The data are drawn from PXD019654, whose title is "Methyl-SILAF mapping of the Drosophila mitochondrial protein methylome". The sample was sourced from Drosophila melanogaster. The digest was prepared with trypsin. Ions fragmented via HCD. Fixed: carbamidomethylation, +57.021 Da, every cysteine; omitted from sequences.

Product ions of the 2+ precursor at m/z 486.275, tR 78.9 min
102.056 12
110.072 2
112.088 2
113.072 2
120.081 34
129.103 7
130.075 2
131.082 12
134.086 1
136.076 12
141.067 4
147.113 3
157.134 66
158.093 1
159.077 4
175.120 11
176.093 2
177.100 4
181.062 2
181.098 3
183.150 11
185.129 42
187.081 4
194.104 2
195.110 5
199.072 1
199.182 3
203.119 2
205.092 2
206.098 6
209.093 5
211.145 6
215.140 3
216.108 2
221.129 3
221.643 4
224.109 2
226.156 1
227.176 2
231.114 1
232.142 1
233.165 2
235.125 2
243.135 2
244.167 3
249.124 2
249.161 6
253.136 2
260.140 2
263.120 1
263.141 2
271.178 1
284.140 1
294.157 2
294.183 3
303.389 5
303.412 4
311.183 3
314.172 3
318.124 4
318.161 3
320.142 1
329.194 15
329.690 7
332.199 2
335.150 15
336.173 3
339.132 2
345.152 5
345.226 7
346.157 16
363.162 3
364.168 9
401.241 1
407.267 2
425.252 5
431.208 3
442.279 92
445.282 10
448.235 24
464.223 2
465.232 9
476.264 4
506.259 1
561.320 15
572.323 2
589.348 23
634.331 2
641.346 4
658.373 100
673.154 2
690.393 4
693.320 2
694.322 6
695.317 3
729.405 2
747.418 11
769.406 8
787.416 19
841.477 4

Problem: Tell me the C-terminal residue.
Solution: Arginine, i.e. R.

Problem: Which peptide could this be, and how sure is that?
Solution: {"ALEPIICR": "99%"}

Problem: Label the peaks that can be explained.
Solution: 175.120 is y1; 335.150 is y2; 448.235 is y3; 561.320 is y4; 658.373 is y5; 329.690 is y5^2; 787.416 is y6; 185.129 is b2; 314.172 is b3; 158.093 is y1-NH3; 318.124 is y2-NH3; 431.208 is y3-NH3; 641.346 is y5-NH3; 769.406 is y6-H2O; 157.134 is a2; 183.150 is int. PI-CO; 199.182 is int. II-CO; 211.145 is int. PI; 215.140 is int. LE-CO; 227.176 is int. II; 243.135 is int. LE; 102.056 is immonium E; 112.088 is immonium R-NH3

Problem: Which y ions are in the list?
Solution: y1, y2, y3, y4, y5 and y6.